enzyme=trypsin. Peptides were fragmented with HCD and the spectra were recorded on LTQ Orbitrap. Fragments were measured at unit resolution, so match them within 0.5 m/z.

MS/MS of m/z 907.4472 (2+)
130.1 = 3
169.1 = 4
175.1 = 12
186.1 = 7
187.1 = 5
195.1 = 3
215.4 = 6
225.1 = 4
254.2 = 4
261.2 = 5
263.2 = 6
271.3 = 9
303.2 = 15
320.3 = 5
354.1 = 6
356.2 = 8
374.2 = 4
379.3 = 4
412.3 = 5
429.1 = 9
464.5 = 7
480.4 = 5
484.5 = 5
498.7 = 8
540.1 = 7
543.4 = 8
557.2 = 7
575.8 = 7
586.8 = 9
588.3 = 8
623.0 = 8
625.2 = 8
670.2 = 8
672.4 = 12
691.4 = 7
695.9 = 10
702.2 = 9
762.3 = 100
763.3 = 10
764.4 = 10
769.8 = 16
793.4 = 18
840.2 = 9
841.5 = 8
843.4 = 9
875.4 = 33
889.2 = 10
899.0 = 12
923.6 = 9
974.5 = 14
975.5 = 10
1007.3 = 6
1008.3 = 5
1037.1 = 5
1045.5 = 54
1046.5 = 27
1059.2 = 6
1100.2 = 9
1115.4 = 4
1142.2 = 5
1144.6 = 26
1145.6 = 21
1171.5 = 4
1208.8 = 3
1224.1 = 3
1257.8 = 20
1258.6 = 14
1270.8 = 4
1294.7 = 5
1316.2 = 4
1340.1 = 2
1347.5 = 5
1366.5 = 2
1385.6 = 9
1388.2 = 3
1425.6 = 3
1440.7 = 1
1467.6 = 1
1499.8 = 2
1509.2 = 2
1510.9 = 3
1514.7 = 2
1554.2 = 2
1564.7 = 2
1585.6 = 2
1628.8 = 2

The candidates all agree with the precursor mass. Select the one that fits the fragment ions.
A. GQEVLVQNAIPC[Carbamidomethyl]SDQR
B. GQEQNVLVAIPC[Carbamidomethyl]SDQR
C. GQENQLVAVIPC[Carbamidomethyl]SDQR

The answer is C. How many b and y ions does each candidate match? 7 for A, 11 for B and 17 for C.

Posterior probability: 99%
Fragment annotation: 175.1: y1; 303.2: y2; 762.3: y6; 875.4: y7; 974.5: y8; 1045.5: y9; 1144.6: y10; 1257.8: y11; 1385.6: y12; 1499.8: y13; 1628.8: y14; 186.1: b2; 429.1: b4; 557.2: b5; 670.2: b6; 169.1: b2-17; 412.3: b4-17; 540.1: b5-17; 763.3: y6 iso1; 975.5: y8 iso1; 1046.5: y9 iso1; 1145.6: y10 iso1; 1258.6: y11 iso1